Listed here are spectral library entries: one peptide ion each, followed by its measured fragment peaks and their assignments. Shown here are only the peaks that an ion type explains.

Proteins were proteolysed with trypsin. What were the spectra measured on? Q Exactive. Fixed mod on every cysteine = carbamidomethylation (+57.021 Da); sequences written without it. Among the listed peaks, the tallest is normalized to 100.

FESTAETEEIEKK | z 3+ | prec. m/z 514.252
102.055 19 E immonium
120.081 100 F immonium
129.102 20 y1-H2O
130.087 5 y1-NH3
145.098 4 int. TA-CO
147.113 6 y1
161.093 6 int. ST-CO
171.076 12 int. ST-H2O
173.092 6 int. TA
189.087 3 int. ST
201.087 4 int. AE
231.097 2 int. ET
240.134 9 int. EK-H2O
249.124 31 a2
257.200 2 y2-H2O
258.145 2 int. EK
275.208 8 y2
277.119 8 b2
360.139 2 int. ETE
386.241 2 y3-H2O
389.169 2 int. ESTA
404.253 3 y3
517.337 4 y4
646.376 6 y5
775.416 4 y6
876.463 10 y7
1076.541 8 y9
Conf.: 99%

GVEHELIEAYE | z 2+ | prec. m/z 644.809
102.056 14 E immonium
110.072 12 H immonium
129.103 13 a2
130.051 9 y1-H2O
136.076 100 Y immonium
148.061 20 y1
267.110 10 int. EH
311.124 11 y2
423.198 9 b4
524.247 6 a5
552.242 19 b5
637.330 6 a6
665.328 25 b6
778.412 10 b7
907.450 8 b8
Conf.: 99%

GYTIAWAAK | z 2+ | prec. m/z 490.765
129.102 16 y1-H2O
130.086 13 y1-NH3
136.076 100 Y immonium
147.113 21 y1
159.092 22 W immonium
185.129 3 int. IA
187.144 23 int. TI-CO
193.097 97 a2
197.128 5 int. TI-H2O
200.139 5 y2-H2O
215.139 10 int. TI
218.150 22 y2
221.092 18 b2
230.128 7 int. AW-CO
258.123 22 int. AW
286.176 9 int. TIA
289.187 27 y3
304.129 10 b3-H2O
322.140 7 b3
329.161 20 int. AWA
371.205 5 int. IAW
400.197 4 int. AWAA
442.244 4 int. IAWA
475.266 17 y4
546.303 33 y5
659.384 11 y6
760.436 13 y7
Conf.: 99%